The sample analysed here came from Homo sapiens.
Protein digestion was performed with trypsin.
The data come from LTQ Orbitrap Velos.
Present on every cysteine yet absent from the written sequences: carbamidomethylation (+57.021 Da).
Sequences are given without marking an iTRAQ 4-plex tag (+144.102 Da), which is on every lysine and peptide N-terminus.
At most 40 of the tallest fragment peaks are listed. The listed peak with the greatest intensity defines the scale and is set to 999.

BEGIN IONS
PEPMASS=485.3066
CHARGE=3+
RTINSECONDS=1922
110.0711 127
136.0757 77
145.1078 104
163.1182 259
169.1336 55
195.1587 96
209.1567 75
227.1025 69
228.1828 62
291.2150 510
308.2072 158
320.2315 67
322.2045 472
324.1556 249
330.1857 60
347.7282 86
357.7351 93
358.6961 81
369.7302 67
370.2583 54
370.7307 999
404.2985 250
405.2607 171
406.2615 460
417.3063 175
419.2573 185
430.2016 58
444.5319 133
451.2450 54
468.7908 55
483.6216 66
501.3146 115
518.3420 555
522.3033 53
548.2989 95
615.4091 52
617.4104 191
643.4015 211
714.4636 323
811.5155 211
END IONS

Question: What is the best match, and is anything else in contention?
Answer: KPEPPVNLK 99%

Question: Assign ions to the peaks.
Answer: 145.1078 -> whole tag, 209.1567 -> b1 2+, 227.1025 -> int(PE), 291.2150 -> y1, 322.2045 -> b3 2+, 324.1556 -> int(PEP), 357.7351 -> y5 2+, 370.7307 -> b4 2+, 404.2985 -> y2, 406.2615 -> y6 2+, 417.3063 -> b1, 419.2573 -> b5 2+, 468.7908 -> b6 2+, 501.3146 -> y3-NH3, 518.3420 -> y3, 615.4091 -> a3, 617.4104 -> y4, 643.4015 -> b3, 714.4636 -> y5, 811.5155 -> y6

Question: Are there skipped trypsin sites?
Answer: Missed cleavages: none.

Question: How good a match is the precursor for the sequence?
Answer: The computed m/z is 485.3083; the error is therefore -3.4 ppm.

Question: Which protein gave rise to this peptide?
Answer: C-Jun-amino-terminal kinase-interacting protein 4 (SPAG9, O60271), residues 569 to 577.